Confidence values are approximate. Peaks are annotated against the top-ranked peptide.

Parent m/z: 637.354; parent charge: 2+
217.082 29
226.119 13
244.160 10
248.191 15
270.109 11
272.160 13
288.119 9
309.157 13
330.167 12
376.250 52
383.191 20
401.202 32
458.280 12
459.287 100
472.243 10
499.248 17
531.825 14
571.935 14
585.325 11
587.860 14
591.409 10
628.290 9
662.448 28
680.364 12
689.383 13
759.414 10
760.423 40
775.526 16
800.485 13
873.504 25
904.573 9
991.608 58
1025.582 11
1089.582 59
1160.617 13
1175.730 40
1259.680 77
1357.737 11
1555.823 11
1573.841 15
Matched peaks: 459.287 = y4-H3PO4, 1089.582 = y9, 991.608 = y9-H3PO4, 376.250 = y3, 760.423 = y6, 401.202 = b4, 217.082 = int SE, 662.448 = y6-H3PO4, 873.504 = y7, 383.191 = b4-H2O, 775.526 = y7-H3PO4, 531.825 = y10-H3PO4++, 800.485 = b8-H3PO4, 272.160 = b3, 689.383 = y5, 1160.617 = y10, 226.119 = int PQ, 330.167 = int SEL, 270.109 = int ASE-H2O, 585.325 = b6, 591.409 = y5-H3PO4, 904.573 = y8-H3PO4, 288.119 = int ASE
Best candidate: LASELAK(+4.03)T(+79.97)PQK(+4.03) 99%
Formula: C52H85[2H]8N14O20P | Monoisotopic mass: 1272.6930 Da | Intensity explained: 67% | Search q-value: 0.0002 | Observed mass: 1272.693 Da | Residues whose order the peaks leave open: K7-T8, P9-K11

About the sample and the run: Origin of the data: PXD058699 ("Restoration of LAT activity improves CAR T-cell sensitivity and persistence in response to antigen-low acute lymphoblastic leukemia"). The sample originates from Homo sapiens. enzyme=trypsin. Acquired on Q Exactive HF-X. The peak lists were processed by MaxQuant, which moves fragments of known charge to their 1+ m/z.